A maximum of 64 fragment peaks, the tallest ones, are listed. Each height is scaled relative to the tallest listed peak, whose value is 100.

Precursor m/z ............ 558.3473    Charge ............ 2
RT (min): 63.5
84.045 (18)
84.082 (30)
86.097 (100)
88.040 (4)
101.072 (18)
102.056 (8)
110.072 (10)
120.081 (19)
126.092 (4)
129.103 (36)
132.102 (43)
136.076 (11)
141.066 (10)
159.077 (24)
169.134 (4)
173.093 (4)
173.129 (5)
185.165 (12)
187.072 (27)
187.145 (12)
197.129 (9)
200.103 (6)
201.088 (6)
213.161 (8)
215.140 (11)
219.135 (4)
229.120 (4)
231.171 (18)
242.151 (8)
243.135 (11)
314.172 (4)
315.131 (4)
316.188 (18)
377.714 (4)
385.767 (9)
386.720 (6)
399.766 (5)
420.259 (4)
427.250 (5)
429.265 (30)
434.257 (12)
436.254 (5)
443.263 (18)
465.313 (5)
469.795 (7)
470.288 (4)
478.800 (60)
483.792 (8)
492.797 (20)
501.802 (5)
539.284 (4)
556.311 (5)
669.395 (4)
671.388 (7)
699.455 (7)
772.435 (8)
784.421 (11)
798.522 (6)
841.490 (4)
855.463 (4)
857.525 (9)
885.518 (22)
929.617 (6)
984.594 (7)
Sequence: GESKRITLVL
Posterior probability: 0.99
Modified residues: none
Error: +8.1 ppm
Protein match: Chromodomain-helicase-DNA-binding protein 8 (CHD8, Q9HCK8)
Protein's organism: Homo sapiens
Stretches of unproven order: G1-E2, S3-I6
Ion assignments: y1 = 132.102 | y2 = 231.171 | y8 = 929.617 | y8^2 = 465.313 | b2 = 187.072 | b6 = 671.388 | b7 = 772.435 | b7^2 = 386.720 | b8 = 885.518 | b8^2 = 443.263 | b9 = 984.594 | b9^2 = 492.797 | y2-H2O = 213.161 | b7-H2O^2 = 377.714 | b8-H2O^2 = 434.257 | b9-H2O^2 = 483.792 | a2 = 159.077 | a8 = 857.525 | int IT-CO = 187.145 | int IT-H2O = 197.129 | int IT = 215.140 | imm E-H2O = 84.045 | imm K-NH3 = 84.082 | imm L/I = 86.097 | imm E = 102.056

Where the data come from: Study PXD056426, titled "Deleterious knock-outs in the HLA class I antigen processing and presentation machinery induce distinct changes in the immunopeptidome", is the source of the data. The specimen is from Homo sapiens. Conditions of this sample: strain: HAP1; material: cultured cells; extract: HLA class I immunopeptides (W6/32 immunoprecipitation). No digest: the peptides were measured without adding a protease. Run on Q Exactive HF, fragmented with HCD.